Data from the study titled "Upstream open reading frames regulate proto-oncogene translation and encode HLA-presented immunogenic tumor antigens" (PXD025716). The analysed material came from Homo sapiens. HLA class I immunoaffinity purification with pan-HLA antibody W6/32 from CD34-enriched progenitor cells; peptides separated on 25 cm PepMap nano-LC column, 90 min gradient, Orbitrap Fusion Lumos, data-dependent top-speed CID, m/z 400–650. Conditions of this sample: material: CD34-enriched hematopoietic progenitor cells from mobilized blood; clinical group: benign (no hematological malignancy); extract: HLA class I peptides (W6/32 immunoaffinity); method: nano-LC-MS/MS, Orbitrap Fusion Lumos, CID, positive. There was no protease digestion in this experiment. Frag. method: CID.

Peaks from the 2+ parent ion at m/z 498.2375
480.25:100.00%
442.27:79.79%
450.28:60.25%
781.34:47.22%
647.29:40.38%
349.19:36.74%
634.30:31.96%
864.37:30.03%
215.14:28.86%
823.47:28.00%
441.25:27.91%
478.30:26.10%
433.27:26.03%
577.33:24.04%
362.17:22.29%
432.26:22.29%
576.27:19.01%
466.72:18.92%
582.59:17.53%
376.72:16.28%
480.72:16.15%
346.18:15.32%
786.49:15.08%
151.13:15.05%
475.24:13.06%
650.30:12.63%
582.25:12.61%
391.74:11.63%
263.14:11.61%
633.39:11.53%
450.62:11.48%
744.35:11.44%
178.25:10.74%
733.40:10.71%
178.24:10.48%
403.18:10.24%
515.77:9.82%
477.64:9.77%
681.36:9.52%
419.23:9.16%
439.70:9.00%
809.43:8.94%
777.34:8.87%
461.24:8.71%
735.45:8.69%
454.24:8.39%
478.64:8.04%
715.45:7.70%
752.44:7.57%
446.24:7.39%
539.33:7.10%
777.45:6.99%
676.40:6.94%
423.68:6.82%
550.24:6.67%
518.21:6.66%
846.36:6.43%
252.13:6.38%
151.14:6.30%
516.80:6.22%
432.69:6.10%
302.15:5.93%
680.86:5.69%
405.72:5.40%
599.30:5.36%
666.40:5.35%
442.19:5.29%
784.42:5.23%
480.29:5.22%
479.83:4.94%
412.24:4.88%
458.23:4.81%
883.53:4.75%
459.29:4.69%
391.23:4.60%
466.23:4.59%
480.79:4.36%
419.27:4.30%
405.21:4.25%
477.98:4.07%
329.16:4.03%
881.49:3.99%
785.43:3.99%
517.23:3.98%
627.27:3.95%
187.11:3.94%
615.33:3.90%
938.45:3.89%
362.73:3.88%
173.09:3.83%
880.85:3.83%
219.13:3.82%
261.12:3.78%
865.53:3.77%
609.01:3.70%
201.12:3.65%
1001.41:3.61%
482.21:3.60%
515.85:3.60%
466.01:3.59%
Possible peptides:
#1 GPPPPGMM[Oxidation]PV (50%)
#2 GPPPPGM[Oxidation]MPV (45%)
The site of the modification is ambiguous.
Observed mass: 994.460 Da
Peak labels for the first candidate:
215.14 y2
362.17 y3
550.24 y5
647.29 y6
744.35 y7
938.45 y9
252.13 b3
349.19 b4
446.24 b5
634.30 b7
781.34 b8
Probably mixed in: IPASNRLLL [z=2] - y6 715.45, b7 752.44, y7 786.49, b8 865.53, y8 883.53